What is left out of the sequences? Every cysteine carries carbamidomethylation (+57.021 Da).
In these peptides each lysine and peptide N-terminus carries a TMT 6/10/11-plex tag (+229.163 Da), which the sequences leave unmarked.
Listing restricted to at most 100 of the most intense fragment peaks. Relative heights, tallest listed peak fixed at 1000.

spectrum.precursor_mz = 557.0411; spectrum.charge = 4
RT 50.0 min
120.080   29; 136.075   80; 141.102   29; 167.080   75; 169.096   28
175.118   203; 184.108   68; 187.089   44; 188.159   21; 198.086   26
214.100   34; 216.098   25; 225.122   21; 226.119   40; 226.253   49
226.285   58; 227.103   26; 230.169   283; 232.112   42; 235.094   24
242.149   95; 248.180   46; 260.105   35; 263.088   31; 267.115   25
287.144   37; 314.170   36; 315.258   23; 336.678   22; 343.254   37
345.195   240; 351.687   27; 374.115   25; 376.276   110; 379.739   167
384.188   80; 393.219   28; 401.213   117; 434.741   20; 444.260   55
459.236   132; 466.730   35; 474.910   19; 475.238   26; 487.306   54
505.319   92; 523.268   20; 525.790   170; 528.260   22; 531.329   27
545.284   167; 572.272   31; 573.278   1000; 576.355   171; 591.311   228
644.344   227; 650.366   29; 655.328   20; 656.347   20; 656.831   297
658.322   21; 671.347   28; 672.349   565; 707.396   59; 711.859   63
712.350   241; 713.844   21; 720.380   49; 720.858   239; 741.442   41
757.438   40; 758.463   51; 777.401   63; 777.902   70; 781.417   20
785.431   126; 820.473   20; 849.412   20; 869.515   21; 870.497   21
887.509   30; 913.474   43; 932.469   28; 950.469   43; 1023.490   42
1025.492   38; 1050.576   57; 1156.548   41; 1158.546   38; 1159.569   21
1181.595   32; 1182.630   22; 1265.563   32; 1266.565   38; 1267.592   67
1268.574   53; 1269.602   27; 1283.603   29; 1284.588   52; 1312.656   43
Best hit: N[+0.9840]GGNVLQMMYEKPER
Posterior probability: 0.99
Chemical formula: C90[13C]8H159N23[15N]2O29S2
Calculated monoisotopic mass: 2224.1386 Da
Mass error: -1.5 ppm
Explained intensity: 68%
Source protein: Deoxycytidine kinase (DCK, P27707)
Protein's organism: Homo sapiens
Observed mass: 2224.135 Da
Marked peaks: imm(Y) = 136.075, y1 = 175.118, int. PE = 227.103, whole tag = 230.169, int. QM-28 = 232.112, int. MM-28 = 235.094, int. LQ = 242.149, int. QM = 260.105, int. MM = 263.088, b1 = 345.195, y4^2 = 379.739, y3-17 = 384.188, y3 = 401.213, y5^2 = 444.260, b3 = 459.236, int. EK = 487.306, y6^2 = 525.790, a4 = 545.284, b4 = 573.278, y7^2 = 591.311, int. YEK = 650.366, b5-17 = 655.328, y8^2 = 656.831, b5 = 672.349, y9-18^2 = 711.859, y9-17^2 = 712.350, y9^2 = 720.858, y4-17 = 741.442, a6 = 757.438, y4 = 758.463, y10^2 = 777.401, y10^2 M+1 = 777.902, b6 = 785.431, y5 = 887.509, y14-17^2 = 932.469, y6 = 1050.576, b9-17 = 1158.546, y8 = 1312.656

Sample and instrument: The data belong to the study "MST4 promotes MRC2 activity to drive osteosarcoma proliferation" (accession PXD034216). Organism(s): Homo sapiens. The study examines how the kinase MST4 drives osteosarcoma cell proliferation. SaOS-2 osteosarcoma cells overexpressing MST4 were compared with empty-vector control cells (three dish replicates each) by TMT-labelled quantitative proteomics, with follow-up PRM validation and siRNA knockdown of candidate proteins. Experimental condition: strain: SaOS-2; material: osteosarcoma cells; tmt mix: MST4 overexpression and empty vector control, three replicates each. Proteins were cut into peptides with trypsin. Acquisition details: instrument Orbitrap Fusion, fragmentation HCD.